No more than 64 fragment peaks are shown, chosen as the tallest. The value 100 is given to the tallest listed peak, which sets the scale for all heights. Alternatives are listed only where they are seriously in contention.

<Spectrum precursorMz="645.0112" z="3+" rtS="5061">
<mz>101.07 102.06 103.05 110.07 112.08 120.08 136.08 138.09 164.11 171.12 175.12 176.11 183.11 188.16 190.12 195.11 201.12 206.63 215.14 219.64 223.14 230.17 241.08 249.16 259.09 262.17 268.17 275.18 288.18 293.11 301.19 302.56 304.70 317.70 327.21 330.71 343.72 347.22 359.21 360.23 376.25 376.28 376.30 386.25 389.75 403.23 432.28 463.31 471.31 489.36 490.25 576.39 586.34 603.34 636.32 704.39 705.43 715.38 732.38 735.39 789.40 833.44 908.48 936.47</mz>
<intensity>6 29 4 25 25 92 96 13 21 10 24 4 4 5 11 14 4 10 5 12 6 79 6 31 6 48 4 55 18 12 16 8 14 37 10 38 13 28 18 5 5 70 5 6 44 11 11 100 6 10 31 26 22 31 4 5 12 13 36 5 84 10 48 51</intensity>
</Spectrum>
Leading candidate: [TMT6plex]-EMLEGFYEEISK[TMT6plex]
Probability correct: 0.99
Molecular formula: C82[13C]8H139N15[15N]2O27S | Monoisotopic mass: 1931.9956 Da | Error: +8.4 ppm | Share of listed intensity explained: 56% | Backbone bonds with an ion: 10 of 11 | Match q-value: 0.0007 | Organism: Mus musculus | Residues whose order the peaks leave open: Y7-E8
Ion assignments: y1+ +K[TMT6plex] = 376.28; y2+ +S = 463.31; y3+ +I = 576.39; y4+ +E = 705.43; b1+ +[TMT6plex]-E = 359.21; b2+ +M = 490.25; b3+ +L = 603.34; b4+ +E = 732.38; b5+ +G = 789.40; b6+ +F = 936.47; a4+ = 704.39; a6+ = 908.48; internal IS-H2O = 183.11; internal IS = 201.12; internal EE-H2O = 241.08; internal EE = 259.09; internal YE = 293.11; immonium E = 102.06; immonium F = 120.08; immonium Y = 136.08; intact tag = 230.17

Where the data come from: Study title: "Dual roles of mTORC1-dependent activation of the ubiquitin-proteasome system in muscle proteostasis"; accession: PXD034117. Source species: Mus musculus. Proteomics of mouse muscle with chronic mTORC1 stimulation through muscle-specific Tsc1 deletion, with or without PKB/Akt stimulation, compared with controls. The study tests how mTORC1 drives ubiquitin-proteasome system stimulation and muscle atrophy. The sample: material: skeletal muscle. The peptides come from proteins digested with trypsin. For these measurements the instrument was Q Exactive HF.